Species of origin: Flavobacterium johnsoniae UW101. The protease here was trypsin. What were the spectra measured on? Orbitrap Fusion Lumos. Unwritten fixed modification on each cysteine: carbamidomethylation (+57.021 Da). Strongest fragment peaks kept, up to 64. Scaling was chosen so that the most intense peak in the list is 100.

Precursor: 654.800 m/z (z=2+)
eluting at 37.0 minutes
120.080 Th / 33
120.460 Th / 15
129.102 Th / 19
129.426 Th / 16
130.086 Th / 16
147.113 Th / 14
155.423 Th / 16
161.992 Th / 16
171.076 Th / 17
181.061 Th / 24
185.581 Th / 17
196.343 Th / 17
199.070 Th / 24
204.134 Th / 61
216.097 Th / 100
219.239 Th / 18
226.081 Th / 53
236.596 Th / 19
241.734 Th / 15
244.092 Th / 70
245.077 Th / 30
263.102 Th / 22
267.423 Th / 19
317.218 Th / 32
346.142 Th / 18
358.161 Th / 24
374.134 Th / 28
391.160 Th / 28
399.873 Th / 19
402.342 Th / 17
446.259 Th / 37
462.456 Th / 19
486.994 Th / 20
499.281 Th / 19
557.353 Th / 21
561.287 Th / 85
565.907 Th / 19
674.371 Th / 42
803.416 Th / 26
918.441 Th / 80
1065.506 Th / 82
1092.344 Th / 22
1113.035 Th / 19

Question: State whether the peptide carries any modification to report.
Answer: Yes. To report: deamidation on N7.

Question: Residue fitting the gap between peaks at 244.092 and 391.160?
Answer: Here the gap is 147.068, a match for phenylalanine (F) with its residue mass of 147.068.

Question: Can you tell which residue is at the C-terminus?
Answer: Lysine, symbol K.

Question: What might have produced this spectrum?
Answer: NEFDELN(+0.98)EIGK
Match confidence: near certain
Other possibilities: none

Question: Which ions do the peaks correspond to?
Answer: {"y1 +K": 147.113, "y2 +G": 204.134, "y3 +I": 317.218, "y4 +E": 446.259, "y5 +N(+0.98)": 561.287, "y6 +L": 674.371, "y7 +E": 803.416, "y8 +D": 918.441, "y9 +F": 1065.506, "b2 +NE": 244.092, "b3 +F": 391.160, "y1-H2O": 129.102, "y1-NH3": 130.086, "b2-H2O": 226.081, "b3-NH3": 374.134, "a2": 216.097, "internal-DE": 245.077, "internal-FD": 263.102, "internal-DEL": 358.161, "F immonium": 120.080}

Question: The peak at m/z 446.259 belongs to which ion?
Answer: That's y4 at m/z 446.259, in other words the last 4 residues (EIGK), charge 1+.

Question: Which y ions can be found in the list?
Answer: y1, y2, y3, y4, y5, y6, y7, y8 and y9.

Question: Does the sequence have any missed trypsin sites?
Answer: The peptide contains none.

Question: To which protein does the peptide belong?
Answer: DUF805 domain-containing protein (Fjoh_0838, A5FLN8), residues 110 to 120.